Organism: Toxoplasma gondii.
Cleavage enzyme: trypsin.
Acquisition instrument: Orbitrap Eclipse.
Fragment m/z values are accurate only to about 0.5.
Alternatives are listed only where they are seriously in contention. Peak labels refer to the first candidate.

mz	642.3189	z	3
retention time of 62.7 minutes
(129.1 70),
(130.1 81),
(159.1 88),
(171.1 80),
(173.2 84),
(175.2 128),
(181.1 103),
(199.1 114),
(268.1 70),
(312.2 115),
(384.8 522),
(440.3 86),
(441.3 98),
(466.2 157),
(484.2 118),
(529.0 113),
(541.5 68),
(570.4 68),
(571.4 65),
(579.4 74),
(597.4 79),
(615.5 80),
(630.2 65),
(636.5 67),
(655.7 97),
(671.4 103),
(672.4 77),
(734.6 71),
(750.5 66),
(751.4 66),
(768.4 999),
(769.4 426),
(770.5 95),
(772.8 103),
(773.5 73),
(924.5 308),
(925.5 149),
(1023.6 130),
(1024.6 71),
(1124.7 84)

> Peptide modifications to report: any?
No.

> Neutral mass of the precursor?
1923.935 Da, the result of (m/z minus 1.00728) times 3.

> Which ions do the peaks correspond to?
ion	m/z
imm. W	159.1
y1	175.2
b2-18	199.1
y2	312.2
y6(2+)	384.8
y3	441.3
b5-18	484.2
y14(3+)	541.5
b11(2+)	579.4
b6-18	597.4
p-18(3+)	636.5
y11(2+)	655.7
y5	671.4
y6-18	750.5
y6-17	751.4
y6	768.4
y6 isotope	769.4
a7	773.5
y8	924.5
y8 isotope	925.5
y9	1023.6
y9 isotope	1024.6
y10	1124.7

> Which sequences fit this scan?
ESSPTIWTVGVPTEEHR (secure)

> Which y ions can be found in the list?
y1, y2, y3, y5, y6, y8, y9, y10, y11 and y14.